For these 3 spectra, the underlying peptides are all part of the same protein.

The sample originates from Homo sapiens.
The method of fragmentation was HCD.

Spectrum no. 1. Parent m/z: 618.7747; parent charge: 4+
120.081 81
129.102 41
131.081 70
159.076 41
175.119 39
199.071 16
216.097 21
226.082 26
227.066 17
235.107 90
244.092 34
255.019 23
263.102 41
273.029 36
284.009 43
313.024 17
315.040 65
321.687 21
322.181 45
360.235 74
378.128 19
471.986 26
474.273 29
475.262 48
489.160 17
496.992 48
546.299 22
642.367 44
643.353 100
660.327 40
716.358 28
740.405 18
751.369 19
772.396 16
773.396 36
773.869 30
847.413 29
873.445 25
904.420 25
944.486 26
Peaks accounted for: 175.12 -> y1; 360.24 -> y3; 475.26 -> y4; 546.30 -> y5; 643.35 -> y6; 322.18 -> y6^2+; 772.40 -> y7; 873.45 -> y8; 944.49 -> y9; 716.36 -> y13^2+; 773.87 -> y14^2+; 847.41 -> y15^2+; 159.08 -> b2; 131.08 -> a2; 216.10 -> internal NE-CO; 226.08 -> internal NE-H2O; 235.11 -> internal DF-CO; 244.09 -> internal NE; 263.10 -> internal DF; 378.13 -> internal DFD; 120.08 -> imm F
Sequence: SANEDFDFDTEEKATEPAN(+0.98)GKR (confidence 99%)

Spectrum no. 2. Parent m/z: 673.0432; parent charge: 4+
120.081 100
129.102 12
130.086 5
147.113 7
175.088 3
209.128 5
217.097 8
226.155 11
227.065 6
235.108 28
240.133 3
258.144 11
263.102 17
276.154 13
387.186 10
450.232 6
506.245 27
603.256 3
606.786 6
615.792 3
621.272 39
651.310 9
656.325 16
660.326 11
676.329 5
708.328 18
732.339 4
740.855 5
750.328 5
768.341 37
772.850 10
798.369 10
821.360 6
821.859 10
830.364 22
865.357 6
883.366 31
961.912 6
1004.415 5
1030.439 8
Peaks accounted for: 147.11 -> y1; 276.15 -> y2; 506.25 -> y4; 621.27 -> y5; 768.34 -> y6; 883.37 -> y7; 1030.44 -> y8; 226.16 -> b2; 656.33 -> b6; 450.23 -> b8^2+; 615.79 -> b11^2+; 651.31 -> b12^2+; 708.33 -> b13^2+; 772.85 -> b14^2+; 830.36 -> b15^2+; 129.10 -> y1-H2O; 130.09 -> y1-NH3; 258.14 -> y2-H2O; 387.19 -> y3-H2O; 603.26 -> y5-H2O; 750.33 -> y6-H2O; 865.36 -> y7-H2O; 209.13 -> b2-NH3; 606.79 -> b11-H2O^2+; 821.36 -> b15-H2O^2+; 821.86 -> b15-NH3^2+; 235.11 -> internal DF-CO; 263.10 -> internal DF; 120.08 -> imm F
Sequence: KPSIDDSRPM(+15.99)SANEDFDFDTEEK (confidence 99%)

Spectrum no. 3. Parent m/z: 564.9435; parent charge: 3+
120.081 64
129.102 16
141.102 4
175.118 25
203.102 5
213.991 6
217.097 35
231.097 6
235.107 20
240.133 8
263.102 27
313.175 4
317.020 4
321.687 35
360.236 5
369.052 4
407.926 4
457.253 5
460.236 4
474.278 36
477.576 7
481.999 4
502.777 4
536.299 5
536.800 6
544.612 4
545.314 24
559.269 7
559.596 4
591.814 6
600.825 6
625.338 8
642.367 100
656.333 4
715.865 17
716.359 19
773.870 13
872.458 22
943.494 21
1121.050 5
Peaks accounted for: 175.12 -> y1; 360.24 -> y3; 474.28 -> y4; 545.31 -> y5; 642.37 -> y6; 321.69 -> y6^2+; 872.46 -> y8; 943.49 -> y9; 536.30 -> y10^2+; 600.83 -> y11^2+; 715.87 -> y13^2+; 477.58 -> y13^3+; 263.10 -> b2; 457.25 -> y4-NH3; 625.34 -> y6-NH3; 313.18 -> y6-NH3^2+; 591.81 -> y11-H2O^2+; 656.33 -> y12-H2O^2+; 235.11 -> a2; 559.27 -> precursor-NH3^3+; 203.10 -> internal TE-CO; 231.10 -> internal TE; 120.08 -> imm F; 536.80 -> y10^2+ isotope
Sequence: FDTEEKATEPANGKR (confidence 99%)

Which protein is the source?
Putative ankyrin repeat domain-containing protein 26-like protein (ANKRD26P1, Q6NSI1).

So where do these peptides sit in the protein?
KPSIDDSRPMSANEDFDFDTEEK (270-292), SANEDFDFDTEEKATEPANGKR (280-301), FDTEEKATEPANGKR (287-301).

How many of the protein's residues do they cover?
Of the 321 residues in the protein, the peptides cover 32, or 10%.